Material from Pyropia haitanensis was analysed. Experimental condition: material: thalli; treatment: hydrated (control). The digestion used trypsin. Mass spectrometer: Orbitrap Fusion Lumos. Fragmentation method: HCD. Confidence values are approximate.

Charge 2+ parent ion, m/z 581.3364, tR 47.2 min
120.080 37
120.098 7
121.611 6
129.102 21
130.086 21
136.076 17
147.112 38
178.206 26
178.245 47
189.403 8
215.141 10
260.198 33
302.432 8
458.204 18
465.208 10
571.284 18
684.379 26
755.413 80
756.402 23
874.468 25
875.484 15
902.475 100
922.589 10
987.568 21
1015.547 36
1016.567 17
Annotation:
mz,ion
147.112,y1 +K
260.198,y2 +L
458.204,b4
571.284,b5 +L
684.379,b6 +I
755.413,b7 +A
902.475,b8 +F
1015.547,b9 +L
129.102,y1-H2O
130.086,y1-NH3
987.568,a9
120.080,imm(F)
Best hit: DRADLIAFLK [0.99]
Modifications: none
Monoisotopic mass: 1160.6554 Da
Mass error: +2.5 ppm
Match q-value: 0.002
From protein: Uncharacterized protein (I4F81_006421, A0ACC3C139)
Neutral mass: 1160.658 Da
Order taken from the database: D1-D4